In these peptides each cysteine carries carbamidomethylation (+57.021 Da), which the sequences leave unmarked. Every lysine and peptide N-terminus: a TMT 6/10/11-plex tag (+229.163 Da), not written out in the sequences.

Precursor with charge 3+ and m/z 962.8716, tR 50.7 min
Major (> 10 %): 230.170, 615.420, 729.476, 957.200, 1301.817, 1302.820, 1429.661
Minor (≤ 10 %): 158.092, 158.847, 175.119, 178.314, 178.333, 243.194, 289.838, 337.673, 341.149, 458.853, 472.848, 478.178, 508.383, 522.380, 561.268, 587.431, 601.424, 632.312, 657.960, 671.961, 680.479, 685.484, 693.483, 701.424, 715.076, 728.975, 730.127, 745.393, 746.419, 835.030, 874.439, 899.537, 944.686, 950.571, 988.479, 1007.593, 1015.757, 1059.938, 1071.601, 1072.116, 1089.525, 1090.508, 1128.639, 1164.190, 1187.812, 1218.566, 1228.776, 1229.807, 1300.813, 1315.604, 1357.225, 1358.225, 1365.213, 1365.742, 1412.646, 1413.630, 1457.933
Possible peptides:
1. KKVWLDPNETNEIANANSR (confident)
Explained intensity: 65% | Backbone bonds with an ion: 14 of 18 | Source protein: Large ribosomal subunit protein eL19 (RPL19, P84098) | Observed mass: 2885.593 Da | Residues the ladder does not order: P7-N8, N15-S18
Ions assigned:
175.12	y1 +R
561.27	y5
632.31	y6 +A
745.39	y7 +I
874.44	y8 +E
988.48	y9 +N
1089.53	y10 +T
1218.57	y11 +E
1429.66	y13 +PN
587.43	b1 +K
944.69	b2 +K
472.85	b2++
522.38	b3++ +V
615.42	b4++ +W
671.96	b5++ +L
1457.93	b6 +D
729.48	b6++
835.03	b8++ +PN
899.54	b9++ +E
1071.60	b12++ +TNE
158.09	y1-NH3
1315.60	y12-NH3
1412.65	y13-NH3
1015.76	a3
957.20	prec-NH3+++
230.17	tag ion

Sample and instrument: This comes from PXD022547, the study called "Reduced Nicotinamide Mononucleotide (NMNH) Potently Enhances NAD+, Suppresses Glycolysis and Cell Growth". The analysed material came from Homo sapiens. Recorded for this sample: material: cultured cells. The protein sample was treated with trypsin for digestion. Recorded with HCD fragmentation (instrument: Orbitrap Fusion Lumos).